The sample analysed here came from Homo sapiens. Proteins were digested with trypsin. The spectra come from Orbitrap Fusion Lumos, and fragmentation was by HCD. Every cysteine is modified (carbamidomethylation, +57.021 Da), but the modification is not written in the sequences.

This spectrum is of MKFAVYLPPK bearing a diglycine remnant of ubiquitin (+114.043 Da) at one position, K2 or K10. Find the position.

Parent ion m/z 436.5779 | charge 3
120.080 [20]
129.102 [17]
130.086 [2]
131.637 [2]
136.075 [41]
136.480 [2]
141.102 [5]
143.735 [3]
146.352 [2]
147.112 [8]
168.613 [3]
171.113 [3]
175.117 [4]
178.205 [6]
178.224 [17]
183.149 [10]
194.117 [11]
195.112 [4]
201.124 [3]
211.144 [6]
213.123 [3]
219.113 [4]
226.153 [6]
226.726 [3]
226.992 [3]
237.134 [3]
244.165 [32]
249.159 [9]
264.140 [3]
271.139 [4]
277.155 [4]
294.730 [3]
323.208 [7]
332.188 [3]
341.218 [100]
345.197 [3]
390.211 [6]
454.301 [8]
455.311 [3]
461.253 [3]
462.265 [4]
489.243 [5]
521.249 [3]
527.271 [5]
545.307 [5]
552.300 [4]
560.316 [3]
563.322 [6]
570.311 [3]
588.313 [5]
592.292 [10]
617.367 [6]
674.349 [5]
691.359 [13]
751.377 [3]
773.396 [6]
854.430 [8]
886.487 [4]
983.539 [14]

Position of the modification: K2. Written out: MK[GG]FAVYLPPK. A fit to y2 at 244.165, y3 at 341.218 and b5 at 691.359 is obtained with K2 and not with K10.

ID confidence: high, 99%
Explained peaks:
  120.080 imm(F)
  129.102 y1-H2O
  130.086 y1-NH3
  136.075 imm(Y)
  147.112 y1
  171.113 y3++
  183.149 int. LP-CO
  195.112 int. PP
  211.144 int. LP
  219.113 int. FA
  226.153 y2-H2O
  244.165 y2
  249.159 int. YL-CO
  277.155 int. YL
  323.208 y3-H2O
  341.218 y3
  454.301 y4
  461.253 int. K[GG]FA
  521.249 b3
  560.316 int. K[GG]FAV
  592.292 b4
  617.367 y5
  691.359 b5
  854.430 b6
Probably mixed in: KYVATLGVEVHPLVFHTNR (5+), giving y1 175.117, y3 390.211, y4 527.271, b5 563.322, y7 886.487, y8 983.539